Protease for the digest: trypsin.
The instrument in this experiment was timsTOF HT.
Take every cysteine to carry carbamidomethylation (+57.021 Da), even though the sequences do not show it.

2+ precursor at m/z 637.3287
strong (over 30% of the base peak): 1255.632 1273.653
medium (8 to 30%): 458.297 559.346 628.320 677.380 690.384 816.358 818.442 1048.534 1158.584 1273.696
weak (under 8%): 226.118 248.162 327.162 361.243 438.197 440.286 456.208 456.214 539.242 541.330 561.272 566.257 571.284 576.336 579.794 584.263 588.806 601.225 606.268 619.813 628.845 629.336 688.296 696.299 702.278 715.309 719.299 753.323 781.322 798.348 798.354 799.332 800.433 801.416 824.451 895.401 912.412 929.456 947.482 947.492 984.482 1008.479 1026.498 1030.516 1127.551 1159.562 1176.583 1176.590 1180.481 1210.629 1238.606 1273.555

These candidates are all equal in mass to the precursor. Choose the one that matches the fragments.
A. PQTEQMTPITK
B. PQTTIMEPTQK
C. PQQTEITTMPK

Option A, PQTEQMTPITK. Matched fragment ions of the b and y series: 18 for A, 7 for B and 7 for C.

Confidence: 99%
Ions assigned:
mz,ion
248.162,y2+
361.243,y3+
458.297,y4+
559.346,y5+
690.384,y6+
818.442,y7+
947.482,y8+
1048.534,y9+
1176.590,y10+
588.806,y10++
226.118,b2+
327.162,b3+
456.208,b4+
584.263,b5+
715.309,b6+
816.358,b7+
1026.498,b9+
1127.551,b10+
440.286,y4-H2O+
541.330,y5-H2O+
800.433,y7-H2O+
801.416,y7-NH3+
1030.516,y9-H2O+
1158.584,y10-H2O+
1159.562,y10-NH3+
579.794,y10-H2O++
438.197,b4-H2O+
566.257,b5-H2O+
798.348,b7-H2O+
799.332,b7-NH3+
895.401,b8-H2O+
1008.479,b9-H2O+
628.320,precursor-H2O++
1273.653,precursor+